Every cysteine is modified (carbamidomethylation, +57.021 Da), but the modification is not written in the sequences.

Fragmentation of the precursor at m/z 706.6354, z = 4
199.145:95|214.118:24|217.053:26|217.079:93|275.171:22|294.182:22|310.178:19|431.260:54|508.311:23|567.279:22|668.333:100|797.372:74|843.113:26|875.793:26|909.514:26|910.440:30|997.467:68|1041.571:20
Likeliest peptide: VVVNMGAAHKNQAYRPLLLTTDNGIK
Confidence in the match: low
Fragment ions: 199.145: b2 | 431.260: y4 | 875.793: y24³⁺ | 1041.571: y18²⁺

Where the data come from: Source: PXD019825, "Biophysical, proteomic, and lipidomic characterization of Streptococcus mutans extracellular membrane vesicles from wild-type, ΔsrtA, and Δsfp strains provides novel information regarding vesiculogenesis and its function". This one is from Streptococcus mutans serotype C. Recorded for this sample: material: cytoplasmic membrane; medium: Terleckyj defined medium; genotype: srtA deletion. Digestion of the proteins employed trypsin. What were the spectra measured on? Q Exactive HF.